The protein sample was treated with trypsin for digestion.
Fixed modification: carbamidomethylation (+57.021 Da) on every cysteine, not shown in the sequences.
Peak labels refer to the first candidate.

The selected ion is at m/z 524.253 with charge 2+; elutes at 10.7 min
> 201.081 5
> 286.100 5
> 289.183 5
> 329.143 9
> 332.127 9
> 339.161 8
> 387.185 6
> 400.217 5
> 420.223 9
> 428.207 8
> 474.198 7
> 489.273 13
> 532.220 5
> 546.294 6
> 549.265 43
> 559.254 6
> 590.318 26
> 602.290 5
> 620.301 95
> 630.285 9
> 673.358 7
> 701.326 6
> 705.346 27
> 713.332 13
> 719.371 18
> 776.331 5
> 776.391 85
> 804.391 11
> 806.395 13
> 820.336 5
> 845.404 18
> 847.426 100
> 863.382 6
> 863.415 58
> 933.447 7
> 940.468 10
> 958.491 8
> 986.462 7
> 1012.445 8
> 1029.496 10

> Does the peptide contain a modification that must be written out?
Negative.

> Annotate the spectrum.
y3 +AAK = 289.183, y4 +M = 420.223, y5 +E = 549.265, y6 +A = 620.301, y7 +V = 719.371, y8 +G = 776.391, y9 +A = 847.426, b4 = 329.143, b5 +V = 428.207, y6-H2O = 602.290, a5 = 400.217, internal AEM = 332.127

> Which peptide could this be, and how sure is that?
{"AEAGVAEMAAK": 0.95}

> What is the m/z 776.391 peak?
For m/z 776.391, the assignment is y8: the last 8 residues (GVAEMAAK), charge 1+.